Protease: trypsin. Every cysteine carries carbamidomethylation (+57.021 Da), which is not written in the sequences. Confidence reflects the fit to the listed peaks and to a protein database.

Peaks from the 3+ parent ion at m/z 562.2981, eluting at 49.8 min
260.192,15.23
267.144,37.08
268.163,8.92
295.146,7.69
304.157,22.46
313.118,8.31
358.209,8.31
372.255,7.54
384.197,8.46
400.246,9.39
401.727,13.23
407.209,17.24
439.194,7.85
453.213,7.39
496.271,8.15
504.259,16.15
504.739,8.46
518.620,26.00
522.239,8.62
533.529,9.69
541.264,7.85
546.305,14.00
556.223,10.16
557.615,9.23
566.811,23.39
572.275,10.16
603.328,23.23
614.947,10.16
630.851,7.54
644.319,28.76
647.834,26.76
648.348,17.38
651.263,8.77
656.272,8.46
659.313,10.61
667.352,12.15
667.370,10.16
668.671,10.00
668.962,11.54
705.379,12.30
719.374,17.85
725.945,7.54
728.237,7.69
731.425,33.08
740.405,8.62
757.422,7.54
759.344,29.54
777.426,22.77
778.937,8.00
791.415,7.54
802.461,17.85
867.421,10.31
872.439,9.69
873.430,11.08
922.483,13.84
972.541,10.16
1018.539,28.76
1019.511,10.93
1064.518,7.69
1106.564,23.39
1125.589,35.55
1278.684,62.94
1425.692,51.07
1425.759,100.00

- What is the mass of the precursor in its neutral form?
  Result 1683.872 Da; calc: (m/z − 1.00728) × 3.

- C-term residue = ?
  Lysine, i.e. K.

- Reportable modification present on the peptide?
  No reportable modification.

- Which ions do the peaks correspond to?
  * 260.19 = y2
* 401.73 = y7²⁺
* 407.21 = b3
* 504.26 = y4
* 518.62 = y13³⁺
* 603.33 = y5
* 630.85 = y11-H2O²⁺
* 667.37 = b5
* 731.43 = y6
* 777.43 = y13²⁺
* 802.46 = y7
* 1018.54 = y9
* 1278.68 = y11
* 1425.69 = b12
* 1425.76 = y12

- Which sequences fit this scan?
  MKFFIDTAKVEDIK
Confidence: 99%